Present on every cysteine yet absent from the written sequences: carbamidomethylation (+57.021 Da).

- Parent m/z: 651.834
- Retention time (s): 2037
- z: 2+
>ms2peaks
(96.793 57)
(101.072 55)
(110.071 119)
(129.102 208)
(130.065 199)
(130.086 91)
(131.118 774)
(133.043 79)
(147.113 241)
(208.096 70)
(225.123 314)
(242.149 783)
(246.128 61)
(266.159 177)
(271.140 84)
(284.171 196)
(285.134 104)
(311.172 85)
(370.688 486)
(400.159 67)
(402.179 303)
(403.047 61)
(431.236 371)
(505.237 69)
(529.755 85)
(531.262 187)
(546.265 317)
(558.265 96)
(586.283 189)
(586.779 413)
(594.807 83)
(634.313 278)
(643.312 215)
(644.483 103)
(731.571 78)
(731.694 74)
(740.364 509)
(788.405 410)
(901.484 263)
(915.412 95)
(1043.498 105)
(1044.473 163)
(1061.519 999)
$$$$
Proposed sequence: LQCLK(gg)DFHK
ID confidence: 99%
Modified residues: a diglycine remnant of ubiquitin on K5
Calculated mass: 1301.6550 Da
Explained intensity: 70%
Bonds covered: 7 of 8
Organism: Mus musculus
Residues the ladder does not order: L1-Q2
Fragment ions: 147.113: y1, 284.171: y2, 431.236: y3, 546.265: y4, 788.405: y5, 901.484: y6, 1061.519: y7, 531.262: y7++, 242.149: b2, 402.179: b3, 129.102: y1-H2O, 130.086: y1-NH3, 266.159: y2-H2O, 1043.498: y7-H2O, 586.283: y8-H2O++, 586.779: y8-NH3++, 225.123: b2-NH3, 370.688: b5-NH3++, 643.312: parent-NH3++, 285.134: int. FH, 400.159: int. DFH, 505.237: int. K(gg)DF, 101.072: Q immonium, 110.071: H immonium, 133.043: C(cam) immonium

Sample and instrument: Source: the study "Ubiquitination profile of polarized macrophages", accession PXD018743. The analysed material came from Mus musculus. The study profiles protein ubiquitination in mouse macrophages polarized by different stimuli. Macrophages treated with PBS (control), LPS (pro-inflammatory) or IL-4 (alternative stimulation) were subjected to ubiquitin-remnant (K-ε-GG) peptide enrichment and label-free LC-MS/MS, one run per condition. The proteins underwent trypsin digestion. MS2 spectra: HCD, acquired on Q Exactive.